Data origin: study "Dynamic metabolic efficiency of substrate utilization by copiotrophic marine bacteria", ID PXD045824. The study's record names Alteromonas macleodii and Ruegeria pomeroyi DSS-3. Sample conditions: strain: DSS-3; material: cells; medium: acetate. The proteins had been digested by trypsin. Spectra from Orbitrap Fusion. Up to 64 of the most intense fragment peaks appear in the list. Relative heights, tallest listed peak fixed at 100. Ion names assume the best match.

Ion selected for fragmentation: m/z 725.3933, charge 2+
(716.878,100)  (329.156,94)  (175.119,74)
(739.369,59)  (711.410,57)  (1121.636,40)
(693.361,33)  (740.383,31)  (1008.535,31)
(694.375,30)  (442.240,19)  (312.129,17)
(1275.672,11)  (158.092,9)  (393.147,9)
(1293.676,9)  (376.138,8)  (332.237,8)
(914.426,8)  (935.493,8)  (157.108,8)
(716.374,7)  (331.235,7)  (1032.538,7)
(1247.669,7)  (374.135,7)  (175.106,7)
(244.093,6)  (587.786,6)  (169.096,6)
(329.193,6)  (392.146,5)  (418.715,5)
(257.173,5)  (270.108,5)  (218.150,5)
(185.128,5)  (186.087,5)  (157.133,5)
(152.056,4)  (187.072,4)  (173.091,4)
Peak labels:
175.119  y1
711.410  y7
1008.535  y10
1121.636  y11
1293.676  y13
329.156  b3
442.240  b4
739.369  b7
418.715  b8++
1032.538  b10
1275.672  b13
157.108  y1-H2O
158.092  y1-NH3
694.375  y7-NH3
312.129  b3-NH3
1247.669  a13
716.878  precursor-NH3++
169.096  PA internal
173.091  TA internal
Sequences that fit:
- RGDLPAEPPVTAAR (confidence 0.99)
Modifications: none; Precursor error: -1.1 ppm; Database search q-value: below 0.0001; Protein match: DNA translocase FtsK (SPO3416, Q5LMZ6); Protein positions: 359-372; Protein's organism: Ruegeria pomeroyi; Precursor neutral mass: 1448.772 Da